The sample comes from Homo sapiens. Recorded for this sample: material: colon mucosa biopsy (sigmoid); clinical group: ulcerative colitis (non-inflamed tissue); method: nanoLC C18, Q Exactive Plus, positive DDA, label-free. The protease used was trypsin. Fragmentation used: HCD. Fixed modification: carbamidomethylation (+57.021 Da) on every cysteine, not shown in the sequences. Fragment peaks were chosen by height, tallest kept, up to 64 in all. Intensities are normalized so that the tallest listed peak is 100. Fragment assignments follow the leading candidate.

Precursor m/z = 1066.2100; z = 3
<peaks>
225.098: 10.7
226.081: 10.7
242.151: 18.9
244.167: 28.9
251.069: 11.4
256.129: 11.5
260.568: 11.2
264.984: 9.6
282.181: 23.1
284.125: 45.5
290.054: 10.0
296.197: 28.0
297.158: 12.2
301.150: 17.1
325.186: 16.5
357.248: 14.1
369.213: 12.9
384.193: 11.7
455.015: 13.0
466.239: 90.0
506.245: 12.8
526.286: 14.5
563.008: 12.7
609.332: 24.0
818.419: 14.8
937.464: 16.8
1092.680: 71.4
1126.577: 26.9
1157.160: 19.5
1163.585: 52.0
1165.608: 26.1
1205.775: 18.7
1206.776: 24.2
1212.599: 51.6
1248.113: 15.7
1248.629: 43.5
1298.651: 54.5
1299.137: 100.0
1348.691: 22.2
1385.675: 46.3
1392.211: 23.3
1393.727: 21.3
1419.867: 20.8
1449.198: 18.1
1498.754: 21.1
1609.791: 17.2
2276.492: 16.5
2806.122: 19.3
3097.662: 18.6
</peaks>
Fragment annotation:
| m/z | ion |
|---|---|
| 466.239 | y4 |
| 1298.651 | y11 |
| 1385.675 | y12 +S |
| 1498.754 | y13 +I |
| 818.419 | y14++ +H |
| 1126.577 | y19++ |
| 1212.599 | y21++ +GD |
| 1248.113 | y22++ +A |
| 282.181 | b3-H2O |
| 301.150 | internal SVN |
Putative peptide: LSVNSVTAGDYSRPLHISTFINELDSGFR selected as M+1
Certainty: 0.70
Runners-up: LSVN(+0.98)SVTAGDYSRPLHISTFINELDSGFR (prob. 0.15)
The 1 Da shift has two readings: isotope or deamidation.
Protein match: Translin (TSN, Q15631)